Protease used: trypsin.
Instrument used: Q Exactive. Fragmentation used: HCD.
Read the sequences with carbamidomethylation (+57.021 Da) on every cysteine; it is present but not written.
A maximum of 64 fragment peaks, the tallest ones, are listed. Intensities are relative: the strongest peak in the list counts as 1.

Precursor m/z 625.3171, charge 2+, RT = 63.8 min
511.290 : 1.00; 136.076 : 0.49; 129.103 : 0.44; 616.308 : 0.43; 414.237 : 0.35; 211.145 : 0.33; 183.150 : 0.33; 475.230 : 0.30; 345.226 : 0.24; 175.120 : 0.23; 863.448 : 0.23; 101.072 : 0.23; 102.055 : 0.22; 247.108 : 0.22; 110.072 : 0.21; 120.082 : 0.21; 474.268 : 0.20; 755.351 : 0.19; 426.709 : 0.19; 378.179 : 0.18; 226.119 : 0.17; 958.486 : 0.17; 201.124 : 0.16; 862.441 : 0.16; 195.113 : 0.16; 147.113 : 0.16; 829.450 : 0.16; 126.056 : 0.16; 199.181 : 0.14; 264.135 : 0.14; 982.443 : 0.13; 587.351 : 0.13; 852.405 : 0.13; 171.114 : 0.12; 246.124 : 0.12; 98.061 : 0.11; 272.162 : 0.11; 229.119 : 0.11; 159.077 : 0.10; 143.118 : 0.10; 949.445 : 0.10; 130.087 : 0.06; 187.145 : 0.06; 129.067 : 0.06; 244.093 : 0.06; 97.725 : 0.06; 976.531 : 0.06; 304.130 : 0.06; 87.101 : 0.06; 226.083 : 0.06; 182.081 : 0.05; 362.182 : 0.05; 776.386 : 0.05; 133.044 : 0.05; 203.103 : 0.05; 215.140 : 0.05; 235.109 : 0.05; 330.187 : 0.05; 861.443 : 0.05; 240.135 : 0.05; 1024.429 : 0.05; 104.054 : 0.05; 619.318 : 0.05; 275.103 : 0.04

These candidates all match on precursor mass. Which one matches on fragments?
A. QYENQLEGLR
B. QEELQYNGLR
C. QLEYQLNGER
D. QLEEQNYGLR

Final answer: A, QYENQLEGLR. b and y ions matched to peaks: 6 for A, 2 for B, 2 for C and 2 for D.

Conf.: confident
What each peak is: immonium Y (136.076); prec-H2O++ (616.308); y(3) (345.226); y(1) (175.120); a(1) (101.072); immonium E (102.055); y(4) (474.268); y(8) (958.486); y(7) (829.450); a(2) (264.135); y(5) (587.351); b(2)-NH3 (275.103)